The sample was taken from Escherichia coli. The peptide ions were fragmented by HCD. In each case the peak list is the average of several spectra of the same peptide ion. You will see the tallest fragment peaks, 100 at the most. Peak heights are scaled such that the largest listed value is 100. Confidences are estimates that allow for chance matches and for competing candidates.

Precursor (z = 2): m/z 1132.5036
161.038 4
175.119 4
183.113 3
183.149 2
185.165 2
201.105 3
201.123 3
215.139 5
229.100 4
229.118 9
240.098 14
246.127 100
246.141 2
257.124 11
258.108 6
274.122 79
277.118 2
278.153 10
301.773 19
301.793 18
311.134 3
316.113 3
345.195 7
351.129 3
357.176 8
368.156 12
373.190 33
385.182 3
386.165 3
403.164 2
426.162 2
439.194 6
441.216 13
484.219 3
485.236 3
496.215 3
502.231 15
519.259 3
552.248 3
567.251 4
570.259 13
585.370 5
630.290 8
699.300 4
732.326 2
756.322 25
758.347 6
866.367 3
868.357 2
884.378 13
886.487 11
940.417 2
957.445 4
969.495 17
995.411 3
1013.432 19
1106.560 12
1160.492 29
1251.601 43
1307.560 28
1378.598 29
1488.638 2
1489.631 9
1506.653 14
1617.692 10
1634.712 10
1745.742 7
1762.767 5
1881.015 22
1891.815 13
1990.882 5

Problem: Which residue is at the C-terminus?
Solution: Residue: lysine (K).

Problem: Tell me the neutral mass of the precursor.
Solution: 2262.993 Da = 2 × (m/z − 1.00728).

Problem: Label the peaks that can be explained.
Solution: 201.123: int(VE-CO) | 229.118: int(VE) | 240.098: int(EQ-H2O) | 246.127: a2 | 257.124: int(QQ) | 258.108: int(EQ) | 274.122: b2 | 277.118: int(FE) | 278.153: y2 | 316.113: int(GEE) | 345.195: a3 | 357.176: int(VEQ) | 368.156: int(EQQ-H2O) | 373.190: b3 | 385.182: int(QQQ) | 386.165: int(EQQ) | 441.216: y3 | 484.219: b4-H2O | 485.236: int(VEQQ) | 502.231: b4 | 552.248: y4-H2O | 570.259: y4 | 630.290: b5 | 699.300: y5 | 756.322: y6 | 758.347: b6 | 866.367: y7-H2O | 884.378: y7 | 940.417: b8-NH3 | 957.445: b8 | 995.411: y8-H2O | 1013.432: y8 | 1160.492: y9 | 1307.560: y10 | 1378.598: y11 | 1488.638: y12-H2O | 1489.631: y12-NH3 | 1506.653: y12 | 1617.692: y13-NH3 | 1634.712: y13 | 1745.742: y14-NH3 | 1762.767: y14 | 1891.815: y15 | 1990.882: y16

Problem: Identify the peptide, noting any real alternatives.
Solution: C[Carbamidomethyl]IVEQQQAFFEQGEEYMK
Conf.: almost certain

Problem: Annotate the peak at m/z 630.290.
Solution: The annotation at m/z 630.290 is b5, which stands for the first 5 residues (CIVEQ), charge 1+.